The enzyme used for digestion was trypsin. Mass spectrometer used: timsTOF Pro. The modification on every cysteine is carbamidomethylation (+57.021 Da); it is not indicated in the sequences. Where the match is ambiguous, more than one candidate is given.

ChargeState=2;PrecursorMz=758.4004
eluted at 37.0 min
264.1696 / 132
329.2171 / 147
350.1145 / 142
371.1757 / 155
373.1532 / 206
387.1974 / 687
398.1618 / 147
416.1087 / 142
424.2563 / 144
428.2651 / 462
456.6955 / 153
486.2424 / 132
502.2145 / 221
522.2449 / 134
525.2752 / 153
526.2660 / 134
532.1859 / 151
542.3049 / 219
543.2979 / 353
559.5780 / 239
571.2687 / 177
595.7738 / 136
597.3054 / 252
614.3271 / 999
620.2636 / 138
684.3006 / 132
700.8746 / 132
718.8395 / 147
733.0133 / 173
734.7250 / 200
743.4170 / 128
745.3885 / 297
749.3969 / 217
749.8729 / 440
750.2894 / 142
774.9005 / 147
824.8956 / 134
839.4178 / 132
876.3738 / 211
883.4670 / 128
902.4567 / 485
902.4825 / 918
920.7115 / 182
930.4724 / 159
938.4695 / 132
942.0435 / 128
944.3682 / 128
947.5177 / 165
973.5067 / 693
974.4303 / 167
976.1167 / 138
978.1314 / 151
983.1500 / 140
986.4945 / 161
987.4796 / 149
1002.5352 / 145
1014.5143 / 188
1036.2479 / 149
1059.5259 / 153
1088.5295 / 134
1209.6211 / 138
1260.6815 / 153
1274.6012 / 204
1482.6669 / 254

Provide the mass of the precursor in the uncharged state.
Evaluating 2 × (m/z − 1.00728) gives 1514.786 Da.

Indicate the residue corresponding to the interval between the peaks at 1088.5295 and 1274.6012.
Measured gap 186.0717 versus residue mass 186.0793: a match to tryptophan (W).

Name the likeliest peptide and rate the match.
1. KLWDAPTAFVPDR (0.99)

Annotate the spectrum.
- 387.1974: y3
- 428.2651: b3
- 525.2752: b4-H2O
- 526.2660: b4-NH3
- 543.2979: b4
- 597.3054: b5-NH3
- 614.3271: b5
- 749.3969: p-H2O++
- 883.4670: b8
- 902.4825: y8
- 973.5067: y9
- 1088.5295: y10
- 1209.6211: b11-NH3
- 1274.6012: y11

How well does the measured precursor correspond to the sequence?
The computed m/z is 758.4014; the error is therefore -1.3 ppm.

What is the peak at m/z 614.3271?
The peak at m/z 614.3271 comes from b5, that is, the first 5 residues (KLWDA), charge 1+.

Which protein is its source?
Cytochrome P450 family protein (CCNA_03092, A0A0H3CCC4), residues 370 to 382.